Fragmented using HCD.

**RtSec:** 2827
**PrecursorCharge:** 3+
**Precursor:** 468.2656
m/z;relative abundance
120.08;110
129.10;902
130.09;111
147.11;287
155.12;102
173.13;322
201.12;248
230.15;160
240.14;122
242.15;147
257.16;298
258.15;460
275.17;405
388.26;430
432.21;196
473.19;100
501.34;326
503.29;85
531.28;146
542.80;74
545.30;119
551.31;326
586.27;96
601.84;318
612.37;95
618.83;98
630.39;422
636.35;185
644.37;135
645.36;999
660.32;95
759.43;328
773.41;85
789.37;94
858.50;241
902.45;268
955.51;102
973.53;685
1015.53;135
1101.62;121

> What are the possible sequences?
LSTKDVEELIQK (0.99)

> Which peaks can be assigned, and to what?
* 129.10 = y1-H2O
* 130.09 = y1-NH3
* 147.11 = y1
* 173.13 = a2
* 201.12 = b2
* 230.15 = int. TK
* 242.15 = int. IQ
* 257.16 = y2-H2O
* 258.15 = y2-NH3
* 275.17 = y2
* 388.26 = y3
* 432.21 = int. STKD
* 473.19 = int. DVEE
* 501.34 = y4
* 542.80 = y9-NH3(2+)
* 545.30 = b5
* 551.31 = y9(2+)
* 601.84 = y10(2+)
* 612.37 = y5-H2O
* 630.39 = y5
* 636.35 = y11-H2O(2+)
* 644.37 = b6
* 645.36 = y11(2+)
* 759.43 = y6
* 773.41 = b7
* 858.50 = y7
* 902.45 = b8
* 955.51 = y8-H2O
* 973.53 = y8
* 1015.53 = b9
* 1101.62 = y9

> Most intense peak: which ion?
m/z 645.36 corresponds to y11(2+), i.e. the last 11 residues (STKDVEELIQK), charge 2+.

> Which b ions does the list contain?
b2, b5, b6, b7, b8 and b9.

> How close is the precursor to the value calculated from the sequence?
By calculation the m/z is 468.2644, which means an error of +2.5 ppm.